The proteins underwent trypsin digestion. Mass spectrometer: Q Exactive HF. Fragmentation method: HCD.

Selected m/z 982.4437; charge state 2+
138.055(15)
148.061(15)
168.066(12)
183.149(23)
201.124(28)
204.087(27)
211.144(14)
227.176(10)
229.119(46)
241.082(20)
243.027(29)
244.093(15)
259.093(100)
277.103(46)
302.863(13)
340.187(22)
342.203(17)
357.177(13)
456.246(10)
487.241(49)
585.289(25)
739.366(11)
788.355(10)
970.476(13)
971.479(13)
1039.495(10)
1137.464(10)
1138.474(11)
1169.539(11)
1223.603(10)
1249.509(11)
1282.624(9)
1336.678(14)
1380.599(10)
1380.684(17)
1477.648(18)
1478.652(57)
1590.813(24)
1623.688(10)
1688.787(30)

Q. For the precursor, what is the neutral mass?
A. That works out to 1962.873 Da: (m/z − 1.00728) × 2.

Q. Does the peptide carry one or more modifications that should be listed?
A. Yep: phosphorylation on S8.

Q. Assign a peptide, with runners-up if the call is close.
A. {"DLLNELES[Phospho]PKEEPIEE": "99%"}

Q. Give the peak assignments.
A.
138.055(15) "?"
148.061(15) "y1"
168.066(12) "?"
183.149(23) "PI-CO internal"
201.124(28) "a2"
204.087(27) "?"
211.144(14) "PI internal"
227.176(10) "LL internal"
229.119(46) "b2"
241.082(20) "?"
243.027(29) "?"
244.093(15) "NE internal"
259.093(100) "y2-H2O"
277.103(46) "y2"
302.863(13) "?"
340.187(22) "EPI internal"
342.203(17) "b3"
357.177(13) "LNE internal"
456.246(10) "b4"
487.241(49) "y4"
585.289(25) "b5"
739.366(11) "?"
788.355(10) "?"
970.476(13) "y8"
971.479(13) "y8 13C"
1039.495(10) "y9-H3PO4"
1137.464(10) "y9"
1138.474(11) "y9 13C"
1169.539(11) "?"
1223.603(10) "?"
1249.509(11) "?"
1282.624(9) "?"
1336.678(14) "?"
1380.599(10) "?"
1380.684(17) "?"
1477.648(18) "b12"
1478.652(57) "?"
1590.813(24) "?"
1623.688(10) "?"
1688.787(30) "?"

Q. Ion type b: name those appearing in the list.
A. b2, b3, b4, b5 and b12.